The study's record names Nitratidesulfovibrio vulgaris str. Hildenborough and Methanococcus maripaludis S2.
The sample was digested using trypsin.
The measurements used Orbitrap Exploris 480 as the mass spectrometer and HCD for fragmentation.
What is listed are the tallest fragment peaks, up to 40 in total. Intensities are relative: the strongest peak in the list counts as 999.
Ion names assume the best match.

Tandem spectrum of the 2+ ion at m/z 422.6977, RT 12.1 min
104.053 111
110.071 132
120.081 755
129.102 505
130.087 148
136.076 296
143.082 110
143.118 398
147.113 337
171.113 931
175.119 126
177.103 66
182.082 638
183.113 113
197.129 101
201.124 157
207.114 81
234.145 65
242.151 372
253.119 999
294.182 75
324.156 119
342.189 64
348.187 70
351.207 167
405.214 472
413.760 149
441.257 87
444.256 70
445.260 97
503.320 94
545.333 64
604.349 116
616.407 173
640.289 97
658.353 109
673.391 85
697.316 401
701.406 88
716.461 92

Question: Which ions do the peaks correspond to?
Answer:
- 147.113: y1
- 234.145: y2
- 348.187: y3
- 640.289: y5
- 697.316: y6
- 129.102: y1-H2O
- 130.087: y1-NH3
- 177.103: a2
- 120.081: immonium F
- 136.076: immonium Y

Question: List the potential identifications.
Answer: FGYENSK
Confidence: 0.99

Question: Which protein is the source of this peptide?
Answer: UPF0284 protein MMP0338 (MMP0338, Q6M0D3, Methanococcus maripaludis), residues 292 to 298.

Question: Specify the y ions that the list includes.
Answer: y1, y2, y3, y5 and y6.

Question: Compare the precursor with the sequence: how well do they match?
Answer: +5.4 ppm, based on a calculated m/z of 422.6954.